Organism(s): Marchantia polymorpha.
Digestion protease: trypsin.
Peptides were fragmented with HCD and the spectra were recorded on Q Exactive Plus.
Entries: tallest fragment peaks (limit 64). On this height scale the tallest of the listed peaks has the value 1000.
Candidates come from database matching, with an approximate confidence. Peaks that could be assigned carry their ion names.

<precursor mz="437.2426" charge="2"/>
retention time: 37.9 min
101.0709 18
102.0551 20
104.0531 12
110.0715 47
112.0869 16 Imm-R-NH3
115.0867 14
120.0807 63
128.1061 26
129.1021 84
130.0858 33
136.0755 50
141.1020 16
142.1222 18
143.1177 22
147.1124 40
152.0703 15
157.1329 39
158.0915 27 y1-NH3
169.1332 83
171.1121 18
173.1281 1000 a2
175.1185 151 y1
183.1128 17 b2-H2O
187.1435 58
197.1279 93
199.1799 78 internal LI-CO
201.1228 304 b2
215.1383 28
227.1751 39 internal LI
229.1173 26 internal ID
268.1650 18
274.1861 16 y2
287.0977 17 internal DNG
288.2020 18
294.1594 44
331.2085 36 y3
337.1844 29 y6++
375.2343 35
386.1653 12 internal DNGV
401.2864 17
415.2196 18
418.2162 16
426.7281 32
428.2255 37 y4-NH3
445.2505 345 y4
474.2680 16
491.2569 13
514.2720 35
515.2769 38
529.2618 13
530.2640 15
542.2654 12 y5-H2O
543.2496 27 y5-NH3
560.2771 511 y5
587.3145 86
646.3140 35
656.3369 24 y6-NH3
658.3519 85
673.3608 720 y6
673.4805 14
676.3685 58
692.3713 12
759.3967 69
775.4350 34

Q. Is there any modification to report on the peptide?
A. No reportable modification.

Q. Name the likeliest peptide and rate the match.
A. SLIDNGVR (very high)

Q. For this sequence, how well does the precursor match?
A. The m/z calculates to 437.2431, so the error is -1.1 ppm.

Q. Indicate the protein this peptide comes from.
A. Transaldolase (AXG93_593s1220, A0A176WR13), residues 261 to 268; number of other genes with the same peptide: 1.

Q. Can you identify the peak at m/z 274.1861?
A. m/z 274.1861 is identified as y2, representing the last 2 residues (VR), charge 1+.